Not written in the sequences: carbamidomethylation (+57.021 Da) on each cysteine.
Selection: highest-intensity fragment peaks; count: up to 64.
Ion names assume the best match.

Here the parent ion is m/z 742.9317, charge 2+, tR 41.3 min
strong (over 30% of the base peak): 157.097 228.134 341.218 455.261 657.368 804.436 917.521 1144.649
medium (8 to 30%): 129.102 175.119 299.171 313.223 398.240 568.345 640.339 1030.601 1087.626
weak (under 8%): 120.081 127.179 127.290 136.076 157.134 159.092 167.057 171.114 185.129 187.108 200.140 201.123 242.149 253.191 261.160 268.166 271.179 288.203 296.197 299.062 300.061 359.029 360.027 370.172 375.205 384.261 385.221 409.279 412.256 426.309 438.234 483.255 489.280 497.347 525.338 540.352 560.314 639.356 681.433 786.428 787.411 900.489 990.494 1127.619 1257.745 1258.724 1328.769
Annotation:
175.119,y1 +R
288.203,y2 +L
489.280,y4 +SN
560.314,y5 +A
657.368,y6 +P
804.436,y7 +F
917.521,y8 +L
1030.601,y9 +L
1087.626,y10 +G
1144.649,y11 +G
1328.769,y13 +AL
157.097,b1 +[Carbamyl]-I
228.134,b2 +A
341.218,b3 +L
398.240,b4 +G
455.261,b5 +G
568.345,b6 +L
681.433,b7 +L
271.179,y2-NH3
385.221,y3-NH3
639.356,y6-H2O
640.339,y6-NH3
786.428,y7-H2O
787.411,y7-NH3
900.489,y8-NH3
1127.619,y11-NH3
129.102,a1
200.140,a2
313.223,a3
540.352,a6
157.134,int AL-CO
171.114,int LG
185.129,int AL
242.149,int ALG
261.160,int LF
299.171,int ALGG
370.172,int PASN
483.255,int PASNL
120.081,immonium F
First choice: [Carbamyl]-IALGGLLFPASNLR [0.90]
Chemical formula: C68H113N19O18
Intensity explained: 91%
Organism: Homo sapiens
Observed mass: 1483.849 Da

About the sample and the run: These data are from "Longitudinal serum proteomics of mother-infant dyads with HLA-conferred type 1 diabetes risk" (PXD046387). Source species: Homo sapiens. Recorded for this sample: material: serum; clinical group: HLA-conferred type 1 diabetes risk; time: time of delivery. The digest was prepared with trypsin. Precursors were fragmented using HCD; instrument: Q Exactive HF.